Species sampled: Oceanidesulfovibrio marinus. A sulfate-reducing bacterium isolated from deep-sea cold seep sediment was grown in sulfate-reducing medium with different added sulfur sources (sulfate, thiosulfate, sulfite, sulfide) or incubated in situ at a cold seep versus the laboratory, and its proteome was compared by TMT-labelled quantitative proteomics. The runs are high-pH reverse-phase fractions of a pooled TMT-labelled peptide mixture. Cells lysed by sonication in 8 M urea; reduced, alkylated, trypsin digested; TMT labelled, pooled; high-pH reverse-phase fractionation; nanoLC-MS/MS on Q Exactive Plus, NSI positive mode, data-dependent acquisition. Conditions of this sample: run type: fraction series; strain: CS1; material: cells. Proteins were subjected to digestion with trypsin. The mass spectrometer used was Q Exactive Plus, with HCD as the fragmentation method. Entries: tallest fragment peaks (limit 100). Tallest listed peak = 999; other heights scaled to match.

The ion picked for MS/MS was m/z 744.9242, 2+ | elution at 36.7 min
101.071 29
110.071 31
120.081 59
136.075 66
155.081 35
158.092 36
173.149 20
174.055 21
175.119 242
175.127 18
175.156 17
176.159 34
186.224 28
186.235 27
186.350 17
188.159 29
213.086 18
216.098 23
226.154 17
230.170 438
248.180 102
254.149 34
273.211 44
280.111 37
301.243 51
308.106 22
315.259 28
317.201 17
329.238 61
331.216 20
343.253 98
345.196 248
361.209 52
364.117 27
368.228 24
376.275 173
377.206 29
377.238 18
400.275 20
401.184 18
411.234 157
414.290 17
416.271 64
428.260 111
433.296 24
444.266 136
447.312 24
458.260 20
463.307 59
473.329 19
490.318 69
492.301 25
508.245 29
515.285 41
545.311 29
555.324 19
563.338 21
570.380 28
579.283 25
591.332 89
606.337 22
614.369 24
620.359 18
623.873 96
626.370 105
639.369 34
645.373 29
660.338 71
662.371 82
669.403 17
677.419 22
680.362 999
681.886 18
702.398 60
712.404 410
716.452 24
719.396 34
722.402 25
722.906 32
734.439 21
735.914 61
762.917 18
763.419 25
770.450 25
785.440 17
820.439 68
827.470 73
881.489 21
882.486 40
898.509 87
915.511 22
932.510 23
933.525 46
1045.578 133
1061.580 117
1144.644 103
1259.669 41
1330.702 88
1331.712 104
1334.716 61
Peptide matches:
1. [TMT6plex]-DVFAGTLQPGVR	firm
Modifications: a TMT 6/10/11-plex tag on the N-terminus
Intensity explained: 39%
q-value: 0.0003
Organism: Oceanidesulfovibrio marinus
Measured neutral mass: 1487.834 Da
Order not shown by the fragments: P9-V11
What each peak is: {"175.12": "y1", "428.26": "y4", "669.40": "y6", "770.45": "y7", "827.47": "y8", "898.51": "y9", "1045.58": "y10", "1144.64": "y11", "345.20": "b1", "444.27": "b2", "591.33": "b3", "662.37": "b4", "719.40": "b5", "820.44": "b6", "933.53": "b7", "1061.58": "b8", "158.09": "y1-NH3", "411.23": "y4-NH3", "881.49": "y9-NH3", "915.51": "b7-H2O", "317.20": "a1", "416.27": "a2", "563.34": "a3", "735.91": "prec-H2O²⁺", "254.15": "PGV internal", "101.07": "immonium Q", "120.08": "immonium F", "230.17": "cleaved tag"}